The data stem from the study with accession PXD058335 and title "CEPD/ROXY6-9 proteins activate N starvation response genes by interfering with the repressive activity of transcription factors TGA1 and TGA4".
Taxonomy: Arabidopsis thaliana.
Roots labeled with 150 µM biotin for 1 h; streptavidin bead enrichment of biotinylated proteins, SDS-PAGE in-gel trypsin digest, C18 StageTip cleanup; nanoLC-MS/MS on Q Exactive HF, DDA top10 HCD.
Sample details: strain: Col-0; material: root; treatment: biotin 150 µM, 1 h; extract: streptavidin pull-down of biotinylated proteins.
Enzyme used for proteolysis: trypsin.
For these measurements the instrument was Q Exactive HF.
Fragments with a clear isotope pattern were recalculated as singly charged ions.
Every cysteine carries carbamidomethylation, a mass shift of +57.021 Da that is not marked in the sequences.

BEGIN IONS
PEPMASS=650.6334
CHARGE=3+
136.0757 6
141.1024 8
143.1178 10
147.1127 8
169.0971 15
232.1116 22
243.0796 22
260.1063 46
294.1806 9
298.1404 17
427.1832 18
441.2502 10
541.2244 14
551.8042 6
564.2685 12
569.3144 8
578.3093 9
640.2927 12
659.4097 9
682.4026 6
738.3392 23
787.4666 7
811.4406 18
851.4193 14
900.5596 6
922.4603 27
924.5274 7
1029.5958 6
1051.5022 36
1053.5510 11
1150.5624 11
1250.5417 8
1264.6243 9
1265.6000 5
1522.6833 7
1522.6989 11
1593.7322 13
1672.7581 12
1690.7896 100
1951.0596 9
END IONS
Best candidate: VCPAEENVEAICHFFK
P(correct): 0.99
Modified residues: only the fixed ones | Theoretical neutral mass: 1948.8812 Da | Share of listed intensity explained: 73% | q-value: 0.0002
Annotated peaks:
internal-PA-CO: 141.1024
y_1: 147.1127
internal-PA: 169.0971
a_2: 232.1116
b_2: 260.1063
y_2: 294.1806
internal-PAE: 298.1404
internal-PAEE: 427.1832
y_3: 441.2502
internal-PAEEN: 541.2244
y_14^3+: 564.2685
y_4: 578.3093
internal-PAEENV: 640.2927
y_5: 738.3392
y_6: 851.4193
y_7: 922.4603
y_8: 1051.5022
y_9: 1150.5624
y_10: 1264.6243
y_12: 1522.6989
y_13: 1593.7322
y_14: 1690.7896